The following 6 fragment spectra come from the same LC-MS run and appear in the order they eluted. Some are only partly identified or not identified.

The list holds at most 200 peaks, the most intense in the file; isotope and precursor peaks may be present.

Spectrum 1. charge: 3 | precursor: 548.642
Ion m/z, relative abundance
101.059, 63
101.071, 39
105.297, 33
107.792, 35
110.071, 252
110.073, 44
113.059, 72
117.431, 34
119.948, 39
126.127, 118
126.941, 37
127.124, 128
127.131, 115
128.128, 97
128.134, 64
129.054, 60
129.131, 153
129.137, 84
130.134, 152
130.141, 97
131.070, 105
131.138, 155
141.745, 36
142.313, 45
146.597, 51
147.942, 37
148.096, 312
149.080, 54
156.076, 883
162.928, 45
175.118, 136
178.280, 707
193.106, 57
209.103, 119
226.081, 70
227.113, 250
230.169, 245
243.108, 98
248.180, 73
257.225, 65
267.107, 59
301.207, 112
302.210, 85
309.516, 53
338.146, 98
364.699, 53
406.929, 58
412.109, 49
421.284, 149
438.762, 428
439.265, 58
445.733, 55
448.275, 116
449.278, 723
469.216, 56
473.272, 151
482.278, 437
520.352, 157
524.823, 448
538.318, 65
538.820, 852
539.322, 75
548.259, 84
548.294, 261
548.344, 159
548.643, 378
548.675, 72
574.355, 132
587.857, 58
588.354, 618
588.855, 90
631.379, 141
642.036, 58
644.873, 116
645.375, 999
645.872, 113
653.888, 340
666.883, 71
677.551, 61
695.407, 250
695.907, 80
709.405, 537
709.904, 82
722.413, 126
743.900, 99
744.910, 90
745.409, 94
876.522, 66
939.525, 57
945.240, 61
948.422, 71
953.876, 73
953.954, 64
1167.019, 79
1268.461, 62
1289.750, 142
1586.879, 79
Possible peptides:
* (tmt)-SSK(tmt)DSLVNQAH, 99%
Molecular formula: C64[13C]8H120N18[15N]2O23
Monoisotopic mass: 1642.9044 Da
Backbone bonds with an ion: 7 of 10
Source protein: Apolipoprotein C-IV (APOC4, A0A8C0M367)
Precursor neutral mass: 1642.904 Da
Fragment assignments: 101.071 Imm-Q | 110.071 Imm-H | 126.127 reporter ion | 127.124 reporter ion | 127.131 reporter ion | 128.128 reporter ion | 128.134 reporter ion | 129.131 reporter ion | 129.137 reporter ion | 130.134 reporter ion | 130.141 reporter ion | 131.138 reporter ion | 156.076 y1 | 209.103 y2-H2O | 227.113 y2 | 230.169 cleaved tag | 243.108 internal-NQ | 338.146 y3-NH3 | 438.762 b4^2+ | 439.265 b4^2+ 13C | 469.216 y4 | 473.272 b5-H2O^2+ | 482.278 b5^2+ | 538.820 b6^2+ | 539.322 b6^2+ 13C | 548.643 prec^3+ | 588.354 b7^2+ | 588.855 b7^2+ 13C | 645.375 b8^2+ | 645.872 b8^2+ 13C | 709.405 b9^2+ | 709.904 b9^2+ 13C | 876.522 b4 | 1289.750 b8

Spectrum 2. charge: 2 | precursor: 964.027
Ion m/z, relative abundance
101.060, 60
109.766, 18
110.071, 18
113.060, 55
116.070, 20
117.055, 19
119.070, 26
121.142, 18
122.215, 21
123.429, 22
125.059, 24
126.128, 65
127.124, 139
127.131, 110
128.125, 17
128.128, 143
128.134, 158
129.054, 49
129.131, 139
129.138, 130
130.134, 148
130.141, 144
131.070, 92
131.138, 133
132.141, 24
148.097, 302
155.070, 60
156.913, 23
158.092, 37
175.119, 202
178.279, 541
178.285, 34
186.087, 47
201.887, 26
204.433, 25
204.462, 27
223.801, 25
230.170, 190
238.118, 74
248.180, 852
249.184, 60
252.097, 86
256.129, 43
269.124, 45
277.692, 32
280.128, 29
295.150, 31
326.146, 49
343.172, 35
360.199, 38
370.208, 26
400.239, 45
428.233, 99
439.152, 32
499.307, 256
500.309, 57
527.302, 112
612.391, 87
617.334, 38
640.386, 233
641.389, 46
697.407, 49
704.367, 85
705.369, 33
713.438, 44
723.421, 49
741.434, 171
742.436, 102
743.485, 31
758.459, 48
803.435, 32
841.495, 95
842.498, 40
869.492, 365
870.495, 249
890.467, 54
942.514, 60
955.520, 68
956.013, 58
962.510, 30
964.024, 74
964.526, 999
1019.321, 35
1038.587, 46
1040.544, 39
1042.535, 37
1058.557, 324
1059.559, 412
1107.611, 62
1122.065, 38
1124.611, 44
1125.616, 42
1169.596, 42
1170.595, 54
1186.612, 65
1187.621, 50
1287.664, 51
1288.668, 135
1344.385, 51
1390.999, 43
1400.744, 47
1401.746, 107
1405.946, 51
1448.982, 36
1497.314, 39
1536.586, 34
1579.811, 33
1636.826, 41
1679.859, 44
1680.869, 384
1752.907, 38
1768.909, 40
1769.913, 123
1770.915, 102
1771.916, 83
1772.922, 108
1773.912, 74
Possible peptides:
* (tmt)-Q(-nh3)SVLTQPASVSGSLGQR, 75%
Precursor neutral mass: 1926.039 Da
Fragment assignments: 126.128 reporter ion | 127.124 reporter ion | 127.131 reporter ion | 128.125 reporter ion | 128.128 reporter ion | 128.134 reporter ion | 129.131 reporter ion | 129.138 reporter ion | 130.134 reporter ion | 130.141 reporter ion | 131.138 reporter ion | 132.141 reporter ion 13C | 158.092 y1-NH3 | 175.119 y1 | 230.170 cleaved tag | 238.118 internal-PAS-H2O | 256.129 internal-PAS | 343.172 y3-NH3 | 360.199 y3 | 400.239 a2 | 428.233 b2 | 499.307 a3 | 500.309 a3 13C | 527.302 b3 | 612.391 a4 | 617.334 y6 | 640.386 b4 | 641.389 b4 13C | 704.367 y7 | 705.369 y7 13C | 713.438 a5 | 723.421 b5-H2O | 741.434 b5 | 742.436 b5 13C | 803.435 y8 | 841.495 a6 | 842.498 a6 13C | 869.492 b6 | 870.495 b6 13C | 890.467 y9 | 964.024 prec^2+ | 1040.544 y11-H2O | 1058.557 y11 | 1059.559 y11 13C | 1124.611 b9 | 1125.616 b9 13C | 1169.596 y12-NH3 | 1170.595 y12-NH3 13C | 1186.612 y12 | 1187.621 y12 13C | 1287.664 y13 | 1400.744 y14

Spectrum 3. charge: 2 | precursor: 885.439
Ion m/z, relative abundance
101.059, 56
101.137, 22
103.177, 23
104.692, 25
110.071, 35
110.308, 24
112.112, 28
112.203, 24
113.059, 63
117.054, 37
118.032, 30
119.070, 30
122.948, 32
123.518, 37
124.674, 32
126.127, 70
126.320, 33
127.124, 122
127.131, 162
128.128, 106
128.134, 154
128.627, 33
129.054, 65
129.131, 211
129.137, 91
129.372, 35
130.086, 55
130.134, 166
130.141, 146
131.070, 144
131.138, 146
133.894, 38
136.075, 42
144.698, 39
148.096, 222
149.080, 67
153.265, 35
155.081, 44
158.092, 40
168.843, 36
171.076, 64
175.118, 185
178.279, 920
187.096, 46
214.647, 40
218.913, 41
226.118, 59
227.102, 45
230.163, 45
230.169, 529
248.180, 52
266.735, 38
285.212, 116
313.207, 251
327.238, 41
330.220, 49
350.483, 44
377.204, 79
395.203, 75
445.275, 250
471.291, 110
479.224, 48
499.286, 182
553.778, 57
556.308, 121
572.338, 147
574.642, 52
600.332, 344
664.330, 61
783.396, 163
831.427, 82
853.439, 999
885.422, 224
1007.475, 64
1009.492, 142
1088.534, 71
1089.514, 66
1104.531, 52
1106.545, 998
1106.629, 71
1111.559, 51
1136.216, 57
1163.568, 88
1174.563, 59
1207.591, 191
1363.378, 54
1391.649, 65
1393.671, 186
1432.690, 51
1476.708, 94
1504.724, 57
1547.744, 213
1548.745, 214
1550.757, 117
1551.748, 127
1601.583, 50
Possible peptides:
* (tmt)-M(ox)WTPPESTVTGYR, 99%
Molecular formula: C76[13C]4H121N18[15N]O24S
Monoisotopic mass: 1768.8657 Da
Backbone bonds with an ion: 8 of 12
Precursor neutral mass: 1768.863 Da
Fragment assignments: 126.127 reporter ion | 127.124 reporter ion | 127.131 reporter ion | 128.128 reporter ion | 128.134 reporter ion | 129.131 reporter ion | 129.137 reporter ion | 130.134 reporter ion | 130.141 reporter ion | 131.138 reporter ion | 136.075 Imm-Y | 158.092 y1-NH3 | 175.118 y1 | 230.169 cleaved tag | 377.204 b1 | 395.203 y3 | 479.224 y4-NH3 | 499.286 b2-CH4SO | 553.778 y10^2+ | 600.332 b3-CH4SO | 664.330 b3 | 783.396 y7 | 853.439 prec-CH4SO^2+ | 1009.492 y9 | 1088.534 y10-H2O | 1089.514 y10-NH3 | 1106.545 y10 | 1111.559 b8-CH4SO | 1207.591 y11 | 1393.671 y12 | 1432.690 b11

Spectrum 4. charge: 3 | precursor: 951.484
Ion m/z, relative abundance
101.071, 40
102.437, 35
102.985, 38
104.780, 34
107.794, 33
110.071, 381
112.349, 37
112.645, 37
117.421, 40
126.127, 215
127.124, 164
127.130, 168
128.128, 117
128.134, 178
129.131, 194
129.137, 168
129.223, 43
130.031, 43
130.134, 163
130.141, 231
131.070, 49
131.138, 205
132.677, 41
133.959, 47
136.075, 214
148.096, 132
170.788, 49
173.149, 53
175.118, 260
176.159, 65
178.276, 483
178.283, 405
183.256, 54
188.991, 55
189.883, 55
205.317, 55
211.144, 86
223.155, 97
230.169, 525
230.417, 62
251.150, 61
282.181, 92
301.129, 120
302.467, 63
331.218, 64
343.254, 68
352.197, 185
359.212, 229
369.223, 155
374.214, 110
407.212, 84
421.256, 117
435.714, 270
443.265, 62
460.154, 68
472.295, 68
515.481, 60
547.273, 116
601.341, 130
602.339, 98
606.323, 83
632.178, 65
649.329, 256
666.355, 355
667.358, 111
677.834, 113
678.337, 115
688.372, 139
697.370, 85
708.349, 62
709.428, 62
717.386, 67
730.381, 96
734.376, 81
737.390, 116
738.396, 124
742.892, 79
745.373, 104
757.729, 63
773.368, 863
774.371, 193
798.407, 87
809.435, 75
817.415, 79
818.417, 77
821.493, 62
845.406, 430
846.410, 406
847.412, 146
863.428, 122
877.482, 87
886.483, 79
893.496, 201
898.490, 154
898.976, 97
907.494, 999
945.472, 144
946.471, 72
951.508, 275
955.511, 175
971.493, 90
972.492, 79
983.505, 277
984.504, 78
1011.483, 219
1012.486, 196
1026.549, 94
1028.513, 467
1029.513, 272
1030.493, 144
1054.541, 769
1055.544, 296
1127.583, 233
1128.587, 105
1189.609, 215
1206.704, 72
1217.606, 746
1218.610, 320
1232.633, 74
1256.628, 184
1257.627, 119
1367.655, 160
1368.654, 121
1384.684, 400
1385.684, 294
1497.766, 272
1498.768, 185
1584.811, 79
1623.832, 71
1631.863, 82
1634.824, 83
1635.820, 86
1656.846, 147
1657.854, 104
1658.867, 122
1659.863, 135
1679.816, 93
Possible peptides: unknown
Precursor neutral mass: 2851.430 Da

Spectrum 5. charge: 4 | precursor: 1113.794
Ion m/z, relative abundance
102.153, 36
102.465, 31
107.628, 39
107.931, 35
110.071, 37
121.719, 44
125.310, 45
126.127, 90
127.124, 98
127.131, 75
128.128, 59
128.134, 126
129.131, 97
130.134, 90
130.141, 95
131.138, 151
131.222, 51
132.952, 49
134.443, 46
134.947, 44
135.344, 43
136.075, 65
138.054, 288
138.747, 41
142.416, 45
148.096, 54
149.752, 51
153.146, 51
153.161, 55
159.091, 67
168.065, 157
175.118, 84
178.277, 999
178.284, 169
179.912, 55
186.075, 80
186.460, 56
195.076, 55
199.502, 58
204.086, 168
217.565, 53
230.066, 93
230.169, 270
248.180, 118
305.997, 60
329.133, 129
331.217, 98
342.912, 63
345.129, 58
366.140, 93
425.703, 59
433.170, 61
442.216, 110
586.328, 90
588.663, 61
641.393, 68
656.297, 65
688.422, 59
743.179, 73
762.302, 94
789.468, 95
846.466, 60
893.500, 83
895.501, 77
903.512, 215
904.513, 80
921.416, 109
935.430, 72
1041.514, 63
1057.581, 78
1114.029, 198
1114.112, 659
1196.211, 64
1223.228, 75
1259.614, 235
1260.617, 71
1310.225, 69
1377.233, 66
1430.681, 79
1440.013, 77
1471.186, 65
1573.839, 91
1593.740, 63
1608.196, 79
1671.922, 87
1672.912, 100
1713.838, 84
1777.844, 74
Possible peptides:
* (tmt)-TPFITNPGYDTGNGIQLPGTSGQQPSVGQQM(ox)IFEEHGFR picked at isotope +1, 45%
* (tmt)-TPFITNPGYDTGN(deam)GIQLPGTSGQQPSVGQQM(ox)IFEEHGFR, 10%
The extra dalton could be deamidation or an isotope peak.
Precursor neutral mass: 4451.147 Da (M+1 peak)
Fragment assignments (top candidate): 110.071 Imm-H | 126.127 reporter ion | 127.124 reporter ion | 127.131 reporter ion | 128.128 reporter ion | 128.134 reporter ion | 129.131 reporter ion | 130.134 reporter ion | 130.141 reporter ion | 131.138 reporter ion | 136.075 Imm-Y | 175.118 y1 | 230.169 cleaved tag | 331.217 b1 | 688.422 b4 | 789.468 b5 | 903.512 b6 | 904.513 b6 13C | 921.416 y7 | 1057.581 b8 | 1430.681 y12-CH4SO | 1471.186 y27-NH3^2+ | 1593.740 y13 | 1713.838 y15-CH4SO | 1777.844 y15

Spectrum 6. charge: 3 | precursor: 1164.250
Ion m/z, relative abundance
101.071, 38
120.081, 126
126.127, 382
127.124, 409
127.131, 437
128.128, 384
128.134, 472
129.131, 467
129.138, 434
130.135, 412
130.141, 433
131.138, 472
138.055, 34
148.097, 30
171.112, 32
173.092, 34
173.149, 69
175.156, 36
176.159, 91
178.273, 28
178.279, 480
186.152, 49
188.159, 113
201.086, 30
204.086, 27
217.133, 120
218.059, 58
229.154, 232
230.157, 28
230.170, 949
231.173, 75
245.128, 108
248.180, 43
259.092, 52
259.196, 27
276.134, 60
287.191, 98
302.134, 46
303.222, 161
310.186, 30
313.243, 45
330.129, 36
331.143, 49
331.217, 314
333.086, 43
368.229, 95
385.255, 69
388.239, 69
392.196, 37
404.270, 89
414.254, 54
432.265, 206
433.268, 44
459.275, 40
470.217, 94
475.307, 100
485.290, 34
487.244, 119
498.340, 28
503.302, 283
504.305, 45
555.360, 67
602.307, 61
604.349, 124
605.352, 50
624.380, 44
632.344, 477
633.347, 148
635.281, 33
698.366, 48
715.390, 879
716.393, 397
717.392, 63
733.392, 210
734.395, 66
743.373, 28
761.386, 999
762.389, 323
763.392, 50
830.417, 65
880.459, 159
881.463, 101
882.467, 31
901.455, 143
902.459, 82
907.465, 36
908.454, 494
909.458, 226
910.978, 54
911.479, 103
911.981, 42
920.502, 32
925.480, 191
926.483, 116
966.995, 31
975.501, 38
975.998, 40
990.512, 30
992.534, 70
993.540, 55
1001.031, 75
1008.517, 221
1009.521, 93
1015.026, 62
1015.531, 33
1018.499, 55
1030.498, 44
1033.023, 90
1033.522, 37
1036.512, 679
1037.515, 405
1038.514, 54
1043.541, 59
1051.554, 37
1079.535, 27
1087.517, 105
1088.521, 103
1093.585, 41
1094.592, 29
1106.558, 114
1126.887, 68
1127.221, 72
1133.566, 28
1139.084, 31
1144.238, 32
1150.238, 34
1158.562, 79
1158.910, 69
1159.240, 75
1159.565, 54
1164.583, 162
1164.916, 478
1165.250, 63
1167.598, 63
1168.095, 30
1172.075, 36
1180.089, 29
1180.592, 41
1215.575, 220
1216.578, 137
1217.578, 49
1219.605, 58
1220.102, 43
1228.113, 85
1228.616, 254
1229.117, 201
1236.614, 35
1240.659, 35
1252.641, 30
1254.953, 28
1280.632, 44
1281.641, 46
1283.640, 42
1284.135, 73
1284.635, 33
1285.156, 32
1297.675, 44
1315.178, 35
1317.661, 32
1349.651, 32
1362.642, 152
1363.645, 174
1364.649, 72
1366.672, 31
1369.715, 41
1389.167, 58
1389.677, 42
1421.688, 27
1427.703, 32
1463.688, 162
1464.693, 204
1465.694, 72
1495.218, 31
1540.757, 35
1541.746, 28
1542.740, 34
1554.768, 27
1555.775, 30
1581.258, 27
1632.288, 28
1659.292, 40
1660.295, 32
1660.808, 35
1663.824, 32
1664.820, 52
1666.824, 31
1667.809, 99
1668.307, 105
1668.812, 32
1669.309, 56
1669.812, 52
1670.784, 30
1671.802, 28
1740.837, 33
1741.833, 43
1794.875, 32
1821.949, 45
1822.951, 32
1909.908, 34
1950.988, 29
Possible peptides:
* (tmt)-TTAEEFQPFFNEK(tmt)TFGAGEADC(cam)GLRPL, 99%
Molecular formula: C151[13C]8H238N36[15N]2O48S
Monoisotopic mass: 3489.7281 Da
Backbone bonds with an ion: 25 of 26
Source protein: Prothrombin (F2, A0A8C0SEK6)
Precursor neutral mass: 3489.728 Da
Fragment assignments: 101.071 Imm-Q | 120.081 Imm-F | 126.127 reporter ion | 127.124 reporter ion | 127.131 reporter ion | 128.128 reporter ion | 128.134 reporter ion | 129.131 reporter ion | 129.138 reporter ion | 130.135 reporter ion | 130.141 reporter ion | 131.138 reporter ion | 171.112 internal-GL | 173.092 internal-TA | 201.086 internal-AE | 217.133 internal-PF-CO | 218.059 internal-C(cam)G | 229.154 y2 | 230.157 y2 13C | 230.170 cleaved tag | 231.173 cleaved tag 13C | 245.128 internal-PF | 259.092 internal-EE | 276.134 internal-FQ | 302.134 internal-TAE | 303.222 a1 | 330.129 internal-AEE | 331.143 internal-C(cam)GL | 331.217 b1 | 333.086 internal-DC(cam)G | 368.229 y3-NH3 | 385.255 y3 | 392.196 internal-PFF | 404.270 a2 | 414.254 b2-H2O | 432.265 b2 | 433.268 b2 13C | 475.307 a3 | 485.290 b3-H2O | 487.244 internal-C(cam)GLR | 498.340 y4 | 503.302 b3 | 504.305 b3 13C | 555.360 y5 | 604.349 a4 | 605.352 a4 13C | 632.344 b4 | 633.347 b4 13C | 635.281 internal-PFFNE | 698.366 y6-NH3 | 715.390 y6 | 716.393 y6 13C | 717.392 y6 13C2 | 733.392 a5 | 734.395 a5 13C | 743.373 b5-H2O | 761.386 b5 | 762.389 b5 13C | 763.392 b5 13C2 | 830.417 y7 | 880.459 a6 | 881.463 a6 13C | 882.467 a6 13C2 | 901.455 y8 | 902.459 y8 13C | 908.454 b6 | 909.458 b6 13C | 910.978 y15^2+ | 911.479 y15^2+ 13C | 911.981 y15^2+ 13C2 | 966.995 y16-NH3^2+ | 975.501 y16^2+ | 975.998 y16^2+ 13C | 992.534 internal-PFFNEK(tmt) | 993.540 internal-PFFNEK(tmt) 13C | 1008.517 a7 | 1009.521 a7 13C | 1018.499 b7-H2O | 1030.498 y9 | 1036.512 b7 | 1037.515 b7 13C | 1038.514 b7 13C2 | 1087.517 y10 | 1088.521 y10 13C | 1133.566 b8 | 1158.562 y11 | 1159.565 y11 13C | 1215.575 y12 | 1216.578 y12 13C | 1217.578 y12 13C2 | 1219.605 y20-NH3^2+ | 1220.102 y20-NH3^2+ 13C | 1228.113 y20^2+ | 1252.641 a9 | 1280.632 b9 | 1281.641 b9 13C | 1283.640 y21-NH3^2+ | 1284.135 y21-NH3^2+ 13C | 1284.635 y21-NH3^2+ 13C2 | 1362.642 y13 | 1363.645 y13 13C | 1364.649 y13 13C2 | 1421.688 y23-NH3^2+ | 1427.703 b10 | 1463.688 y14 | 1464.693 y14 13C | 1465.694 y14 13C2 | 1670.784 b12

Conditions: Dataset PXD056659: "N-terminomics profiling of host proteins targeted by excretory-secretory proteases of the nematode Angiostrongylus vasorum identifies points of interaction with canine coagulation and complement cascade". Species in the dataset: Canis lupus familiaris and Angiostrongylus vasorum. Sample conditions: material: serum; health: healthy; tmt channels: Angiostrongylus vasorum ESP-treated and PBS control, 5 dogs each; extract: post-polymer N-terminal peptides (TAILS). enzyme=trypsin. Tandem mass spectra were obtained on Orbitrap Fusion Lumos by means of HCD fragmentation.